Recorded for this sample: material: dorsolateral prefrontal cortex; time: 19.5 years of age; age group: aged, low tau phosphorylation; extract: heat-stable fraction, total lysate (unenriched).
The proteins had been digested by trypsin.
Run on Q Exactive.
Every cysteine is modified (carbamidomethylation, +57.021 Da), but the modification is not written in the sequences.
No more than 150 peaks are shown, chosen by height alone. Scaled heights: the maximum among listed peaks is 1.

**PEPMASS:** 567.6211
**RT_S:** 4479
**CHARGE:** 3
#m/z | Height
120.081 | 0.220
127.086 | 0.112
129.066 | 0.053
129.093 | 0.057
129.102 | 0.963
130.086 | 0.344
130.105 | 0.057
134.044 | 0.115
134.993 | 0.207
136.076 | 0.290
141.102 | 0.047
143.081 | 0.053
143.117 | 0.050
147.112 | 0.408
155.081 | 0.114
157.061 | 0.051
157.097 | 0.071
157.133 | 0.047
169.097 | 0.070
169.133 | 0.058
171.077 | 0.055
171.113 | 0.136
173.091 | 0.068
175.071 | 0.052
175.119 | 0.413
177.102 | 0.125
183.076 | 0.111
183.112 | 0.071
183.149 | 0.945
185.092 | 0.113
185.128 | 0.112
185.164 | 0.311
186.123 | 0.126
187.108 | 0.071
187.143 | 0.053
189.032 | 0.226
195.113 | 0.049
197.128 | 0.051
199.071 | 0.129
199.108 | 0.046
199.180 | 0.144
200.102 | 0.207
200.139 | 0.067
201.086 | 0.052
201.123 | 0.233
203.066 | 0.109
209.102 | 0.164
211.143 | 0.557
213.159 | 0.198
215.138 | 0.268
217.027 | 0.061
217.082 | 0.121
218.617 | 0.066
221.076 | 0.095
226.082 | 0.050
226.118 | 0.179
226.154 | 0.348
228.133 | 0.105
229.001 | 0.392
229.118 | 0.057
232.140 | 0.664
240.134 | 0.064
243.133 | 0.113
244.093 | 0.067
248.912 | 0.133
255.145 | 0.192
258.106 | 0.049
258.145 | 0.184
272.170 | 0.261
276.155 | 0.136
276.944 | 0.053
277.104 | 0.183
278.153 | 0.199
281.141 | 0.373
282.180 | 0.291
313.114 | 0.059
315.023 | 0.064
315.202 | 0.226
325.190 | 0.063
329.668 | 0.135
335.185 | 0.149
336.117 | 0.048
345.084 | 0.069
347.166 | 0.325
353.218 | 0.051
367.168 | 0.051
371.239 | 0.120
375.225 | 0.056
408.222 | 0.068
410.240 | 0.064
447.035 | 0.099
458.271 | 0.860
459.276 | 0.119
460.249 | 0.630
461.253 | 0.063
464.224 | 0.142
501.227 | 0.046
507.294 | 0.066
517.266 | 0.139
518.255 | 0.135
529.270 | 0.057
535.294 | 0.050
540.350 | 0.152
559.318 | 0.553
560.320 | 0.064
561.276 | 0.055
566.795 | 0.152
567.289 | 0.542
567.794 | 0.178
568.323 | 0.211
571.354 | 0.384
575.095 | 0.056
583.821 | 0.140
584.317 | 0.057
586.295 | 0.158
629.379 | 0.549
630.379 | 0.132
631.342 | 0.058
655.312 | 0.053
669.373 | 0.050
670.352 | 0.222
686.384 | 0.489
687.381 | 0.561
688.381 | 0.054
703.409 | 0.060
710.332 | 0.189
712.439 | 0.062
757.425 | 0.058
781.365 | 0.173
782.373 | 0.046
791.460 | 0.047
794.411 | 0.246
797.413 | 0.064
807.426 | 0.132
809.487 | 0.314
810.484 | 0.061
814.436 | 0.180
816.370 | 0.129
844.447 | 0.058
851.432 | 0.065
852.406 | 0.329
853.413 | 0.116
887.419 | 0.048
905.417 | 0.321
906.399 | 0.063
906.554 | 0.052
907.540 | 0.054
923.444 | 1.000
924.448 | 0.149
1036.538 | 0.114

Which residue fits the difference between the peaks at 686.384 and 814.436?
Between the peaks lies a gap of 128.052, matching glutamine (Q), for which the residue mass is 128.059.

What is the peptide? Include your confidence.
LAAQESSEAQDISVPR (confidence 99%)

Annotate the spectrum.
175.119: y1; 272.170: y2; 371.239: y3; 186.123: y3²⁺; 458.271: y4; 571.354: y5; 686.384: y6; 814.436: y7; 185.128: b2; 816.370: b8; 255.145: y2-NH3; 335.185: y6-NH3²⁺; 797.413: y7-NH3; 157.133: a2; 459.276: y4 13C

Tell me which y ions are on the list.
y1, y2, y3, y4, y5, y6 and y7.

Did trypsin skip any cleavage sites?
None present.

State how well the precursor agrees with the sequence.
Taking 567.6198 as the calculated m/z, the error equals +2.2 ppm.

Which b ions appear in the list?
b2 and b8.